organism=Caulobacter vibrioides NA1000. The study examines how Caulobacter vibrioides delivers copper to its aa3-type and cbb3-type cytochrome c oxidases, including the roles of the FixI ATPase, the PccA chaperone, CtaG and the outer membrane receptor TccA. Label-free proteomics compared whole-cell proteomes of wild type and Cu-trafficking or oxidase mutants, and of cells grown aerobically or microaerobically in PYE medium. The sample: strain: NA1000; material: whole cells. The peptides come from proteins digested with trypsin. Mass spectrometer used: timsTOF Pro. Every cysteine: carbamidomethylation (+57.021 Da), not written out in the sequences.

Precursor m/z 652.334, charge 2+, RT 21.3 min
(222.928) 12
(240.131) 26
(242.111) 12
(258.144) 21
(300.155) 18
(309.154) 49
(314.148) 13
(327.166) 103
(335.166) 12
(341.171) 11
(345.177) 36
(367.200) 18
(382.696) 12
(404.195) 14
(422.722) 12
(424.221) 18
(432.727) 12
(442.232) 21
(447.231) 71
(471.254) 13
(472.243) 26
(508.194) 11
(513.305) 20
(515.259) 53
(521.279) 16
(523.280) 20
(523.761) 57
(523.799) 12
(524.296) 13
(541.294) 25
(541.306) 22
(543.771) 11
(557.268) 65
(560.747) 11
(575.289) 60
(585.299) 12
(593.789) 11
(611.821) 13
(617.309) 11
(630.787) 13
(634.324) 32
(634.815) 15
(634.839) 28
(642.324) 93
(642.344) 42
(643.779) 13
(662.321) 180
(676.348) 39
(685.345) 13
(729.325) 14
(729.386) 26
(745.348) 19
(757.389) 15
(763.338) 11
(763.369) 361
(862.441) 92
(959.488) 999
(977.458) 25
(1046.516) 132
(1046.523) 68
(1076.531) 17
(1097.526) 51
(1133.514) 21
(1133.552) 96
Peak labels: b3-H2O+ (240.131), b3+ (258.144), b4-H2O+ (327.166), b4+ (345.177), y8-H2O++ (422.722), b5-H2O+ (424.221), b5+ (442.232), y4+ (447.231), a6+ (513.305), y10-NH3++ (515.259), b6-H2O+ (523.280), y10++ (523.761), b6+ (541.294), y5+ (575.289), b7+ (642.344), y6+ (662.321), b8+ (729.386), y7-H2O+ (745.348), y7+ (763.369), y8+ (862.441), y9+ (959.488), y10+ (1046.523), y11+ (1133.552)
Suggested sequence: GLSSPVTSQTGNR
Certainty: firm
Other contenders: none
Modified residues: none
Chemical formula: C52H90N18O21
Theoretical neutral mass: 1302.6528 Da
Share of listed intensity explained: 72%
Cleavages seen: 8 of 12
Taxon: Caulobacter vibrioides
Observed mass: 1302.653 Da
Order not fixed by the main ion series: G1-L2, T10-R13